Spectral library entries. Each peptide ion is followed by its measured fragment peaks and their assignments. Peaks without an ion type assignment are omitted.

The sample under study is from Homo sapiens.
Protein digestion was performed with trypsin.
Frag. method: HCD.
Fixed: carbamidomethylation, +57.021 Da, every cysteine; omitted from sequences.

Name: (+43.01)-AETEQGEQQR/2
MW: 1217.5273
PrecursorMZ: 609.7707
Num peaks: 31
175.1191 369 y1
203.1028 144 ET-CO internal
213.0871 169 ET-H2O internal
231.0974 155 ET internal
240.0980 115 EQ-H2O internal
244.0929 258 b2
258.1088 44 EQ internal
286.1514 90 y2-NH3
303.1776 171 y2
315.1300 50 EQG internal
327.1300 311 b3-H2O
341.1454 60 TEQ-H2O internal
345.1405 96 b3
359.1574 73 TEQ internal
364.1782 118 y6-H2O 2+
414.2101 83 y3-NH3
431.2360 335 y3
456.1726 85 b4-H2O
560.2755 91 y4
600.2743 80 y5-NH3
617.3004 999 y5
727.3478 105 y6-H2O
728.3323 273 y6-NH3
745.3592 771 y6
856.3917 92 y7-H2O
857.3747 63 y7-NH3
874.4023 412 y7
958.4277 55 y8-NH3
975.4495 400 y8
1086.4829 47 y9-H2O
1104.4939 82 y9
Conf.: 99%

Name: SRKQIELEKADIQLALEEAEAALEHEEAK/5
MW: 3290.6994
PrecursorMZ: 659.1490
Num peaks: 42
101.0712 365 imm(Q)
102.0551 391 imm(E)
129.1022 373 y1-H2O
147.1125 357 y1
157.1333 383 LA-CO internal
185.1280 324 LA internal
201.0864 376 EA internal
215.1385 377 IE-CO internal
218.1496 483 y2
242.1492 273 QI internal
243.1334 508 IE internal
259.0919 288 EE internal
499.2496 333 y9 2+
513.9539 397 b13 3+
551.6482 365 b14 3+
554.7655 189 y10-H2O 2+
563.7703 193 y10 2+
575.3265 370 b15 3+
599.2899 568 y11 2+
613.2932 460 y5
649.8548 322 b11 2+
654.8076 181 y12-H2O 2+
663.8103 558 y12 2+
706.4006 342 b12 2+
719.3258 324 y13-H2O 2+
728.3318 999 y13 2+
742.3333 475 y6
742.4149 243 b6
761.9163 205 b13-NH3 2+
762.4136 320 b13-NH3 2+ iso1
770.4269 987 b13 2+
784.8737 992 y14 2+
820.3922 565 y15 2+
826.9699 471 b14 2+
853.9757 215 b15-NH3 2+
855.4181 510 y7
862.4859 738 b15 2+
876.9338 347 y16 2+
926.4552 491 y8
997.4920 461 y9
1126.5341 253 y10
1197.5714 203 y11
Conf.: 99%

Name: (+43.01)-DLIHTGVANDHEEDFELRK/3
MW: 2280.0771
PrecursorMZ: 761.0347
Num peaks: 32
129.1021 440 y1-H2O
130.0863 130 y1-NH3
147.1129 445 y1
215.1387 240 EL-CO internal
239.1137 446 HT internal
243.1345 141 EL internal
244.1290 242 a2
245.0764 248 ED internal
251.1500 172 IH internal
258.1445 163 TGV internal
272.1240 999 b2
357.2148 110 a3
385.2092 117 b3
416.2975 416 y3
522.2671 287 b4
601.7935 255 y9 2+
632.9650 332 y16 3+
692.4095 517 y5
716.3267 207 y11 2+
751.8450 206 y12 2+
807.4348 283 y6
820.8928 129 y14-H2O 2+
829.8901 280 y14 2+
871.9091 255 y15-NH3 2+
880.4163 652 y15 2+
936.4777 491 y7
939.9415 305 y16-H2O 2+
948.9446 402 y16 2+
1047.5035 132 y8-H2O
1065.5219 629 y8
1079.5181 141 b10
1202.5792 291 y9
Conf.: 99%

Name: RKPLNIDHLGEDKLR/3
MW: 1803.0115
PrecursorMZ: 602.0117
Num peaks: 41
110.0714 371 imm(H)
112.0870 37 imm(R-NH3)
157.1082 79 y1-H2O
175.1187 279 y1
223.1549 63 HL-CO internal
251.1498 90 HL internal
253.0926 53 DH internal
285.2028 48 b2
296.6813 61 b5-NH3 2+
361.7368 35 b6 2+
415.7393 99 y7 2+
416.2973 294 y3
419.2499 192 b7 2+
478.7740 72 b8-H2O 2+
479.2688 94 b8-NH3 2+
484.2689 425 y8 2+
487.7794 909 b8 2+
535.3163 45 b9-H2O 2+
535.8113 61 b9-NH3 2+
541.7827 68 y9 2+
544.3213 450 b9 2+
572.8323 52 b10 2+
596.0071 454 prec-H2O 3+
596.3395 583 prec-NH3 3+
609.3820 63 b5
637.3522 48 b11 2+
660.3666 67 y5
694.4713 54 a6
694.8666 140 b12 2+
700.3600 46 y6-NH3
717.3875 999 y6
722.4649 47 b6
760.4139 65 y13 2+
806.4501 34 b14-H2O 2+
820.4684 36 b7-NH3
824.4637 38 y14 2+
830.4714 392 y7
837.4924 354 b7
967.5297 103 y8
974.5506 56 b8
1082.5568 62 y9
Conf.: 99%